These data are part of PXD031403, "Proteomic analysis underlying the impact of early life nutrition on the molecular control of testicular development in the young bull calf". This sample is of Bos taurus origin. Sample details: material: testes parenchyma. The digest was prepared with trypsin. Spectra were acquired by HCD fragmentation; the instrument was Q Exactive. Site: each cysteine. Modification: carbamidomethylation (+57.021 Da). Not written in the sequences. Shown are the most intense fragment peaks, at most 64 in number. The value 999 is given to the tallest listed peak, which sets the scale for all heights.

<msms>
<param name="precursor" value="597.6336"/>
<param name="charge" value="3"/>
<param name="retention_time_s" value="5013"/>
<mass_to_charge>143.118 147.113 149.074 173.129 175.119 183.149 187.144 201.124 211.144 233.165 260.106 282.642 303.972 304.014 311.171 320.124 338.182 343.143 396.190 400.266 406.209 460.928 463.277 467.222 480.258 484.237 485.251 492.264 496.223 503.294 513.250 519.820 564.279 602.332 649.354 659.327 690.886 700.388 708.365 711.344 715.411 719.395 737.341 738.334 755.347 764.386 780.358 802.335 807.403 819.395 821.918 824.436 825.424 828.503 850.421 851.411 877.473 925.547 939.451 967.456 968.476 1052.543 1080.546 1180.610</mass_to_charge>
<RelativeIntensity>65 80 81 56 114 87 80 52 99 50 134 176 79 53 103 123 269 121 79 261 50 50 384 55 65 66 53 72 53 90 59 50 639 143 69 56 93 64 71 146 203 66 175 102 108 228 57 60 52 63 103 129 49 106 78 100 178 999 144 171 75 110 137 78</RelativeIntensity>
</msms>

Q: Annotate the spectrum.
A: 175.119 (y1) | 260.106 (b2) | 282.642 (y4++) | 338.182 (y2) | 467.222 (y3) | 480.258 (int(QLTH)) | 484.237 (b8++) | 564.279 (y4) | 659.327 (y10++) | 711.344 (y5) | 807.403 (y6-NH3) | 821.918 (y13-NH3++) | 824.436 (y6) | 939.451 (y7) | 967.456 (b8) | 1052.543 (y8) | 1080.546 (b9) | 1180.610 (y9)

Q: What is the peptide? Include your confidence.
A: MQLTHQLDLFPEYR [0.99]

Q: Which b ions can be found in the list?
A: b2, b8 and b9.

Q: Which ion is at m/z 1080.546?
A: m/z 1080.546 is assigned as b9, that is, the first 9 residues (MQLTHQLDL), charge 1+.

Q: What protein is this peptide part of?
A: TP53RK binding protein (TPRKB, A0ABI0NLU8), residues 1 to 14.

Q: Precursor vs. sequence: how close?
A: Theory gives m/z 597.6347; the error is then -1.8 ppm.